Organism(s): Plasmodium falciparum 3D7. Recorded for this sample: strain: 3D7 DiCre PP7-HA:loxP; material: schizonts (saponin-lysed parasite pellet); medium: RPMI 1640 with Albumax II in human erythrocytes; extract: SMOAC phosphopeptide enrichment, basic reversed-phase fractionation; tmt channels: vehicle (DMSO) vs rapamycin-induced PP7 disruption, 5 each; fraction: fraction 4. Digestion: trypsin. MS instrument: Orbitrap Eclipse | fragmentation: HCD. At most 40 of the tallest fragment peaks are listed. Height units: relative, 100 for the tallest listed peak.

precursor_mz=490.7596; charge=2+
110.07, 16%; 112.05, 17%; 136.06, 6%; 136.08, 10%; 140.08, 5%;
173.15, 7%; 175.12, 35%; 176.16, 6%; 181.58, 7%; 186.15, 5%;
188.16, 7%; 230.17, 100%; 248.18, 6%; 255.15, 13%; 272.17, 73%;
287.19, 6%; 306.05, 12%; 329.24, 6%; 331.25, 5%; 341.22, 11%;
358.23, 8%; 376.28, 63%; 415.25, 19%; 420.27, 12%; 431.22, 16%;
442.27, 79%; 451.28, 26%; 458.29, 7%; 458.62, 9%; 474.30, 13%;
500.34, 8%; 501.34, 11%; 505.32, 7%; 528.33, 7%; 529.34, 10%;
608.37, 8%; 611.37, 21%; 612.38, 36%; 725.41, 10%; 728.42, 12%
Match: [TMT6plex]-GAGLT[Phospho]PR, probability 0.99
Modified residues: a TMT 6/10/11-plex tag on the N-terminus and phosphorylation on T5
Elemental formula: C36[13C]4H71N11[15N]O14P
Precursor error: -0.9 ppm
Matched intensity: 39%
Cleavages seen: 6 of 6
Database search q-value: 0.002
Protein: 60S ribosomal protein L13 (PF3D7_0814000, Q8IAX6)
Location: 81-87
Species: Plasmodium falciparum
Neutral mass: 979.505 Da
Ion assignments: 230.17 -> intact tag; 272.17 -> y2+; 175.12 -> y1+; 611.37 -> b5-H3PO4+; 415.25 -> b3+; 255.15 -> y2-NH3+; 500.34 -> a4+; 358.23 -> b2+; 528.33 -> b4+; 287.19 -> b1+